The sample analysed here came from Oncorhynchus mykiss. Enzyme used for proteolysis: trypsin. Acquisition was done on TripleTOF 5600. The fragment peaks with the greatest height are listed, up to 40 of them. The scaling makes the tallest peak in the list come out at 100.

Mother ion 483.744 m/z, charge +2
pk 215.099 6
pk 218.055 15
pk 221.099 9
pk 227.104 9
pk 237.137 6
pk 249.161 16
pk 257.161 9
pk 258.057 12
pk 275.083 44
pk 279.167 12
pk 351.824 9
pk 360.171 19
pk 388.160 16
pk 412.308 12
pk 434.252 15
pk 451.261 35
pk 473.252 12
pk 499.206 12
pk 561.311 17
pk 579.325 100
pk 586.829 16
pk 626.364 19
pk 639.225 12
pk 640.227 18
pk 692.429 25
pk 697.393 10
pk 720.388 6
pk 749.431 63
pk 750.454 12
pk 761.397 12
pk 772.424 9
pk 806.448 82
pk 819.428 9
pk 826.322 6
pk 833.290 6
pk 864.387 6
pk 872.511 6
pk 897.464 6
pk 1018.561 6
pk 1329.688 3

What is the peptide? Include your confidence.
C(cam)GGIQYLR
How sure: confident, 99%

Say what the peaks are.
{"275.08": "b3", "360.17": "a4", "388.16": "b4", "451.26": "y3", "499.21": "b5-NH3", "561.31": "y4-H2O", "579.33": "y4", "749.43": "y6", "806.45": "y7"}